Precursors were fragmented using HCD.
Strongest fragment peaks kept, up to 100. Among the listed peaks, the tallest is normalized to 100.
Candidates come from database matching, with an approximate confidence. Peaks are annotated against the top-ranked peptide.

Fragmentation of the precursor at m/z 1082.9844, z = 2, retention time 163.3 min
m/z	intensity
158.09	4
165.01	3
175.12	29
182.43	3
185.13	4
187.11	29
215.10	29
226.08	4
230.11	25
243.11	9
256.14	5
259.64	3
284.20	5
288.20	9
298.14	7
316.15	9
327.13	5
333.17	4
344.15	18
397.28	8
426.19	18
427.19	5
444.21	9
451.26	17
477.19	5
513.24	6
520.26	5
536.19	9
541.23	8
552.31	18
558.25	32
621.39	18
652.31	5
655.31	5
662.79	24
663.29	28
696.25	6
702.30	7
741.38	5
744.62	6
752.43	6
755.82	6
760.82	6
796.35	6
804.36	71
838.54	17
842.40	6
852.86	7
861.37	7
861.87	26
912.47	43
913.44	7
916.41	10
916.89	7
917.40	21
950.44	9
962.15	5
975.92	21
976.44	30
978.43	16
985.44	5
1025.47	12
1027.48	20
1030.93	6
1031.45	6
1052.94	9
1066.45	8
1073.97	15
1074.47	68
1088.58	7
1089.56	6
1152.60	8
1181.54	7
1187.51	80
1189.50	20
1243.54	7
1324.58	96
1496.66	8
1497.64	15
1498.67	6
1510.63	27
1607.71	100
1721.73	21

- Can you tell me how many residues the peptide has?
  It has 17 residues.

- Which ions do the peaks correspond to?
  1607.71 is y12; 1324.58 is y10; 1187.51 is y9; 804.36 is y12++; 1074.47 is p-NH3++; 912.47 is y7; 558.25 is b5; 175.12 is y1; 215.10 is b2; 187.11 is a2; 663.29 is y10++ M+1; 1510.63 is y11; 230.11 is internal TQ; 662.79 is y10++; 975.92 is y15++; 1721.73 is y13; 1027.48 is y8; 552.31 is y4; 344.15 is internal TQN; 426.19 is b4-H2O; 451.26 is y3; 978.43 is b8; 1073.97 is p-H2O++; 1025.47 is y16++; 916.41 is y14-H2O++; 243.11 is internal QN; 444.21 is b4; 288.20 is y2; 316.15 is b3; 541.23 is b5-NH3; 861.37 is y13++; 852.86 is y13-NH3++; 298.14 is b3-H2O; 916.89 is y14-NH3++; 696.25 is internal PWHC[Carbamidomethyl]D; 755.82 is y11++; 752.43 is y6; 655.31 is b6; 158.09 is y1-NH3

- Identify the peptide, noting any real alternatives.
  DVTQNPWHC[Carbamidomethyl]DC[Carbamidomethyl]SLTYLR
Conf.: 99%

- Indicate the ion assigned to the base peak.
  At m/z 1607.71: y12, corresponding to the last 12 residues (PWHCDCSLTYLR), charge 1+.

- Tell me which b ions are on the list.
  b2, b3, b4, b5, b6 and b8.

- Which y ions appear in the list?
  y1, y2, y3, y4, y6, y7, y8, y9, y10, y11, y12, y13, y15 and y16.

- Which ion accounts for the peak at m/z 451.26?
  You are looking at y3 at m/z 451.26, which corresponds to the last 3 residues (YLR), charge 1+.